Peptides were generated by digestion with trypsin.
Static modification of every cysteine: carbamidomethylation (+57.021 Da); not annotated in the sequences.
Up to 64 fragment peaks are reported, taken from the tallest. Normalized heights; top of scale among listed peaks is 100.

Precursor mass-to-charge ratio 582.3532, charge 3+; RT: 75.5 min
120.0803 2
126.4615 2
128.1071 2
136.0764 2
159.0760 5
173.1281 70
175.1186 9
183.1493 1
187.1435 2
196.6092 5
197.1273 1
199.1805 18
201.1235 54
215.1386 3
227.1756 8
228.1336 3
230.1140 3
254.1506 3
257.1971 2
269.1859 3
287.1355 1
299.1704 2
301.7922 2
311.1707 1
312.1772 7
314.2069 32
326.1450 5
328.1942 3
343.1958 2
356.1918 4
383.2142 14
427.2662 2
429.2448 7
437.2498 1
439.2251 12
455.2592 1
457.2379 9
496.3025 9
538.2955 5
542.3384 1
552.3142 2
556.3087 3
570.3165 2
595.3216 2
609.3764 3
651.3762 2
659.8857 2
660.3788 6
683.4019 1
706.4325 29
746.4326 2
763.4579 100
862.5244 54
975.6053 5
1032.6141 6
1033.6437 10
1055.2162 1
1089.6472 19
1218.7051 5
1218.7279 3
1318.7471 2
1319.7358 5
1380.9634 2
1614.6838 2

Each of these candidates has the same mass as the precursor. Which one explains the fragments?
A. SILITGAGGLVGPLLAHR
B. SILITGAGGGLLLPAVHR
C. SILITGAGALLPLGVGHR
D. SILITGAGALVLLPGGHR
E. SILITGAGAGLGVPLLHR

Result: A, SILITGAGGLVGPLLAHR. The counts of b and y ions that match are 15 for A, 9 for B, 8 for C, 8 for D and 8 for E.

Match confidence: confident, 99%
Identified fragments:
ion	m/z
internal-TG	159.0760
a2	173.1281
y1	175.1186
internal-IT-CO	187.1435
internal-IT-H2O	197.1273
internal-IL-CO	199.1805
b2	201.1235
internal-IT	215.1386
internal-IL	227.1756
internal-GGL	228.1336
internal-TGA	230.1140
internal-VGP	254.1506
internal-TGAG	287.1355
internal-AGGL	299.1704
y2	312.1772
b3	314.2069
internal-ITGA	343.1958
y3	383.2142
y4	496.3025
y5	609.3764
y14-NH3^2	651.3762
y14^2	659.8857
y6	706.4325
y7-NH3	746.4326
y7	763.4579
y8	862.5244
y9	975.6053
y10	1032.6141
y11	1089.6472
y14	1318.7471